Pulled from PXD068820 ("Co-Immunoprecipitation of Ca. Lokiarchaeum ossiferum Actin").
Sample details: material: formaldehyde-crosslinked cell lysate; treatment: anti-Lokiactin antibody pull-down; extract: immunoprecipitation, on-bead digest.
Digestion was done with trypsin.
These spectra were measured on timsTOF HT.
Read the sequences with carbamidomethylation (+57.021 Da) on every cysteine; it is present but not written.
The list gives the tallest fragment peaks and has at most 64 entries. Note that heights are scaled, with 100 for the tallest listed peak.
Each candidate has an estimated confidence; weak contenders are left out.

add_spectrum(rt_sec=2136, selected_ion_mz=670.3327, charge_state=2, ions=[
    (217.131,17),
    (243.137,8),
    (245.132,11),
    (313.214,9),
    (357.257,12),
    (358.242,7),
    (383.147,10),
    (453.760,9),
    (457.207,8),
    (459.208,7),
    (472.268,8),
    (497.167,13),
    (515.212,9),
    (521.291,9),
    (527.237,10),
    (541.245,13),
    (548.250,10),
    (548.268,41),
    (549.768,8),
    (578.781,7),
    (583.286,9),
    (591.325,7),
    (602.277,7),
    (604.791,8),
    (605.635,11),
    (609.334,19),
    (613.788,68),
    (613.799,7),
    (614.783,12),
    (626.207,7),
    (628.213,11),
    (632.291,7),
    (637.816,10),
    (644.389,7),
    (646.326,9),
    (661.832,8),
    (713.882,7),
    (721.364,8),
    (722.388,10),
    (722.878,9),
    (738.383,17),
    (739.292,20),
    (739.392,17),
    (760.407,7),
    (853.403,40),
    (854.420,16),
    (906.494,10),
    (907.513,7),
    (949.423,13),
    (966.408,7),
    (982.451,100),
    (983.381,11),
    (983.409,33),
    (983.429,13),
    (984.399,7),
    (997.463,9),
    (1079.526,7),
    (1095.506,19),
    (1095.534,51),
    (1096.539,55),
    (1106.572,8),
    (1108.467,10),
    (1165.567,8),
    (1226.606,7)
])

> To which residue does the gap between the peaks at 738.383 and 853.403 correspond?
Gap 115.020: aspartate (D), residue mass 115.027.

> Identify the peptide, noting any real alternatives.
LMLEDEHDPLK (firm)

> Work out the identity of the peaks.
982.451 is y8; 613.788 is y10++; 1096.539 is y9 13C; 1095.534 is y9; 548.268 is y9++; 853.403 is y7; 983.409 is b8; 609.334 is y5; 738.383 is y6; 357.257 is y3; 245.132 is b2; 472.268 is y4; 604.791 is y10-H2O++; 721.364 is y6-NH3; 591.325 is y5-H2O; 602.277 is b5